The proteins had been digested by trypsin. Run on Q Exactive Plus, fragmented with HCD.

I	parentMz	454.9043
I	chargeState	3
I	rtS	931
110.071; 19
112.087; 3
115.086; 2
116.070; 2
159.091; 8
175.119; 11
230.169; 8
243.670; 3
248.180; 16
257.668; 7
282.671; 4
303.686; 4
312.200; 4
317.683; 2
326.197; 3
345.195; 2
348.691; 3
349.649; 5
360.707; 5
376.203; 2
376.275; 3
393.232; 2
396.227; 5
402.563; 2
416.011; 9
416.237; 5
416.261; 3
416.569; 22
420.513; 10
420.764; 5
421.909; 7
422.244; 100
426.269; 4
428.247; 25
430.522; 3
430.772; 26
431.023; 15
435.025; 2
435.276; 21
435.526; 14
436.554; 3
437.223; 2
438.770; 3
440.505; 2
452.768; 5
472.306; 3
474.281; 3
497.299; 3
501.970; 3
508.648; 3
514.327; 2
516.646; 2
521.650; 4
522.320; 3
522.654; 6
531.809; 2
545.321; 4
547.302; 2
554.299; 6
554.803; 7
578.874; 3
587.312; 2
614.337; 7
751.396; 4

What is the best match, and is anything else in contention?
[TMT6plex]-QRHS[Phospho]ALWR - 99%

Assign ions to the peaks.
175.119: y1
474.281: y3
545.321: y4
514.327: b2
257.668: b2(2+)
326.197: b3(2+)
614.337: y5-H3PO4
751.396: y6-H3PO4
376.203: y6-H3PO4(2+)
497.299: b2-NH3
317.683: b3-NH3(2+)
360.707: b4-H3PO4(2+)
396.227: b5-H3PO4(2+)
452.768: b6-H3PO4(2+)
422.244: prec-H3PO4(3+)
110.071: immonium H
112.087: immonium R-NH3
159.091: immonium W
230.169: intact tag

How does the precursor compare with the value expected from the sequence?
From the calculated m/z, 454.9046, an error of -0.7 ppm follows.

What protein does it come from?
Protein phosphatase Slingshot homolog 1 (si:ch211-203d1.3, A0A8M9PUK7), residues 443 to 450.